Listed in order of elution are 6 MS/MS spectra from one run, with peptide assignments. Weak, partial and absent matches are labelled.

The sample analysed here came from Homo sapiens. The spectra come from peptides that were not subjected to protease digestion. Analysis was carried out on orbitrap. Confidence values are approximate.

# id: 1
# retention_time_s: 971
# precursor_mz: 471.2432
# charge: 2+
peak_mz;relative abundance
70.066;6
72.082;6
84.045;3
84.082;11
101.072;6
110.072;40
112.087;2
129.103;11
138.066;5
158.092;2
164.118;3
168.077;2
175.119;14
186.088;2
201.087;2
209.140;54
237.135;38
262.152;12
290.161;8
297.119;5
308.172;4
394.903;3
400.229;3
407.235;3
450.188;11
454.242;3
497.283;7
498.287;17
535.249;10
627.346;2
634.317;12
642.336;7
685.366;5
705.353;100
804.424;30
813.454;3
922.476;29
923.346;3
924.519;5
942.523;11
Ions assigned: {"705.35": "y_7", "209.14": "a_2", "110.07": "immonium H", "237.14": "b_2", "804.42": "y_8", "175.12": "y_1", "634.32": "y_6", "262.15": "y_2", "535.25": "y_5", "290.16": "b_3-H2O", "72.08": "immonium V", "308.17": "b_3", "84.05": "immonium E-H2O", "112.09": "immonium R-NH3", "158.09": "y_1-NH3"}
Plausible peptides:
1. HVAVGSESR - near certain
Precursor mass error: -0.8 ppm
Source protein: G2 and S phase-expressed protein 1 (GTSE1, Q9NYZ3)
Taxon: Homo sapiens

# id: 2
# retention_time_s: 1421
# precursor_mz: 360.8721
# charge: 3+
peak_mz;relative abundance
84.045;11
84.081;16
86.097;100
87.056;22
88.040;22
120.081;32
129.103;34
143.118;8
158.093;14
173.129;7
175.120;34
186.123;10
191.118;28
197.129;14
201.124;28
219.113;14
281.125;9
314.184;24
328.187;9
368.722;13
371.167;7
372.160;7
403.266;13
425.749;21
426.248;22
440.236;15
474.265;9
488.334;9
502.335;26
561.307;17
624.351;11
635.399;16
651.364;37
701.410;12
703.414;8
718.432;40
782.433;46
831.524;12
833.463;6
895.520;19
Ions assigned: {"86.10": "immonium L/I", "782.43": "y_6", "175.12": "y_1", "120.08": "immonium F", "87.06": "a_1", "895.52": "y_7", "84.08": "immonium K-NH3", "635.40": "y_5", "158.09": "a_2", "831.52": "y_7-CH4SO", "488.33": "y_4"}
Plausible peptides:
1. NAIM(+15.99)FGKKR - near certain
Precursor mass error: +3.2 ppm
Source protein: FACT complex subunit SPT16 (SUPT16H, Q9Y5B9)
Taxon: Homo sapiens

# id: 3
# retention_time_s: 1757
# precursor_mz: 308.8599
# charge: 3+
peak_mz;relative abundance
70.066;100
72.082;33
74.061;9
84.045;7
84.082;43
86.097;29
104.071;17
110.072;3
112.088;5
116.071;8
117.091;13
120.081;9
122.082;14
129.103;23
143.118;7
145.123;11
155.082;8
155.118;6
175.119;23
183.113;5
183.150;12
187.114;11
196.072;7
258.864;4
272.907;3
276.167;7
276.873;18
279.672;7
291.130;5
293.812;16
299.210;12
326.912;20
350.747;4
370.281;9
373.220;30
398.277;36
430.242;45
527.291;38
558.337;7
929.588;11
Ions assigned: {"70.07": "immonium P", "430.24": "y_4", "84.08": "immonium K-NH3", "527.29": "y_5", "398.28": "b_4", "72.08": "immonium V", "373.22": "y_3", "175.12": "y_1", "299.21": "b_3", "187.11": "y_3^2", "370.28": "a_4", "74.06": "immonium T", "155.08": "internal PG", "276.17": "y_2", "112.09": "immonium R-NH3"}
Plausible peptides:
1. KVAVPGPTR - near certain
Precursor mass error: +2.8 ppm
Source protein: Proline/serine-rich coiled-coil protein 1 (PSRC1, Q6PGN9)
Taxon: Homo sapiens

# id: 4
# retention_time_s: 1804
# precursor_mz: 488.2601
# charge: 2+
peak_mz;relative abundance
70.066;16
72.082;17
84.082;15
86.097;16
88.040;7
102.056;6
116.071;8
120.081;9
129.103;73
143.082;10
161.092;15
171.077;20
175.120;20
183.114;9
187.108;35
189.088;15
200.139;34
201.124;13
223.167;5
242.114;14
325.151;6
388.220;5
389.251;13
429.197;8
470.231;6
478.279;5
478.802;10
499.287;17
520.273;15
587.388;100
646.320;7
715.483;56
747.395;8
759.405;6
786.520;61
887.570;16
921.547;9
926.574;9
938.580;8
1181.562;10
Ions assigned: {"129.10": "y_1-H2O", "200.14": "y_2-H2O", "72.08": "immonium V", "86.10": "immonium L/I", "84.08": "immonium K-NH3", "520.27": "y_6", "201.12": "a_2", "747.40": "y_8", "102.06": "a_1", "325.15": "b_3-H2O"}
Plausible peptides:
1. EVNIGSSAAK - toss-up
Probable second peptide in the scan: STAKVVLTR, charge 2, m/z 487.80; its peaks: y_1 175.12, b_2 189.09, b_4 388.22, y_3 389.25, y_5 587.39, y_6 715.48, y_7 786.52, y_8 887.57

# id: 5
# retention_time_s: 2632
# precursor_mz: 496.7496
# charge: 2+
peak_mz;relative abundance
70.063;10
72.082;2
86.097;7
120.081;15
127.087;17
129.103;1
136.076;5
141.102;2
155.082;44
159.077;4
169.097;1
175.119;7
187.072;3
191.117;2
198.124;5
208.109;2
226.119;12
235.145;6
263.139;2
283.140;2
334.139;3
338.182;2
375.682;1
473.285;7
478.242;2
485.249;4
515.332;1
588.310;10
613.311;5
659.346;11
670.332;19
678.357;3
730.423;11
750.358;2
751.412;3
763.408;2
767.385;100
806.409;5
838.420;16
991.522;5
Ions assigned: {"767.39": "y_6", "155.08": "b_2", "670.33": "y_5", "127.09": "a_2", "838.42": "y_7", "120.08": "immonium F", "226.12": "b_3", "175.12": "y_1", "136.08": "immonium Y", "198.12": "a_3", "613.31": "y_4", "485.25": "y_3", "283.14": "internal PGQ", "208.11": "b_3-H2O", "750.36": "y_6-NH3", "141.10": "internal PA-CO", "338.18": "y_2", "375.68": "y_6-NH3^2", "169.10": "internal PA"}
Plausible peptides:
1. GPAPGQFYR - near certain
Precursor mass error: -2.9 ppm
Source protein: Proteasome subunit beta type-4 (PSMB4, P28070)
Taxon: Homo sapiens

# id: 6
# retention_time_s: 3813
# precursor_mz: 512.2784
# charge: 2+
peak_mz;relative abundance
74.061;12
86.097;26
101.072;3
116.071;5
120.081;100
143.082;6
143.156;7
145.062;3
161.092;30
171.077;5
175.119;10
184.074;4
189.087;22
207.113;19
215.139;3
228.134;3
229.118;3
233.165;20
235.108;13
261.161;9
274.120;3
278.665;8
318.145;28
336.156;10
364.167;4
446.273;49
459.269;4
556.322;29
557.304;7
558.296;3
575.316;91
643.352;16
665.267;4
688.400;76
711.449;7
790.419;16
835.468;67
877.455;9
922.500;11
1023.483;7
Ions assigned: {"120.08": "immonium F", "575.32": "y_5", "688.40": "y_6", "835.47": "y_7", "446.27": "y_4", "161.09": "a_2", "318.15": "b_3-H2O", "86.10": "immonium L/I", "189.09": "b_2", "233.17": "internal FL-CO", "207.11": "internal SF-CO", "235.11": "internal SF", "74.06": "a_1", "922.50": "y_8", "175.12": "y_1", "336.16": "b_3", "261.16": "internal FL", "557.30": "y_5-H2O", "171.08": "b_2-H2O", "215.14": "internal TL"}
Plausible peptides:
1. TSFLEGTLR - near certain
Precursor mass error: +2.5 ppm
Source protein: Unconventional myosin-X (MYO10, Q9HD67)
Taxon: Homo sapiens